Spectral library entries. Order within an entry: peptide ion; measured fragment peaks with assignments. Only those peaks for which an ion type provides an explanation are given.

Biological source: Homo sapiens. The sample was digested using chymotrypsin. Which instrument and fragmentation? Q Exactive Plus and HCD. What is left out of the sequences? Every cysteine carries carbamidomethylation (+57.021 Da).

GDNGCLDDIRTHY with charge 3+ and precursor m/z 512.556
110.07 | 0.401 (Imm-H)
133.04 | 0.171 (Imm-C(cam))
136.08 | 0.593 (Imm-Y)
144.08 | 0.062 (internal NG-CO)
145.06 | 0.403 (a2+)
172.07 | 0.322 (internal NG)
173.06 | 0.479 (b2+)
182.08 | 0.394 (y1+)
218.06 | 0.212 (internal GC)
230.08 | 0.081 (internal DN)
239.11 | 0.073 (internal TH)
269.09 | 0.225 (b3-H2O+)
270.07 | 0.062 (b3-NH3+)
287.10 | 0.175 (b3+)
319.14 | 0.146 (y2+)
326.11 | 0.308 (b4-H2O+)
332.10 | 0.155 (internal NGC)
344.12 | 0.081 (b4+)
345.19 | 0.921 (y5++)
402.70 | 0.178 (y6++)
420.19 | 0.077 (y3+)
460.22 | 0.591 (y7++)
507.75 | 0.071 (y8-H2O++)
516.76 | 1.000 (y8++)
576.29 | 0.232 (y4+)
588.26 | 0.125 (y9-NH3++)
596.77 | 0.291 (y9++)
625.29 | 0.431 (y10++)
673.80 | 0.265 (y11-NH3++)
682.31 | 0.133 (y11++)
689.37 | 0.444 (y5+)
804.40 | 0.248 (y6+)
919.43 | 0.484 (y7+)
1032.51 | 0.281 (y8+)
P(correct): 99%

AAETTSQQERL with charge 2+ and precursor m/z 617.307
101.07 | 0.063 (Imm-Q)
102.06 | 0.292 (Imm-E)
115.09 | 0.611 (a2+)
132.10 | 0.062 (y1+)
143.08 | 0.788 (b2+)
185.09 | 0.172 (internal TT-H2O)
201.09 | 0.114 (internal AE)
203.10 | 0.088 (internal TT)
213.09 | 0.128 (internal ET-H2O)
216.10 | 0.072 (internal SQ)
231.10 | 0.102 (internal ET)
244.13 | 0.093 (a3+)
272.12 | 0.327 (b3+)
284.13 | 0.094 (internal AET-H2O)
288.20 | 0.200 (y2+)
302.13 | 0.057 (internal AET)
373.18 | 0.095 (b4+)
417.25 | 0.175 (y3+)
456.21 | 0.097 (b5-H2O+)
545.30 | 0.350 (y4+)
608.30 | 0.089 (parent-H2O++)
656.34 | 0.091 (y5-NH3+)
673.36 | 0.352 (y5+)
760.39 | 0.985 (y6+)
843.43 | 0.068 (y7-H2O+)
861.44 | 0.776 (y7+)
962.49 | 1.000 (y8+)
1073.52 | 0.147 (y9-H2O+)
1091.53 | 0.367 (y9+)
P(correct): 99%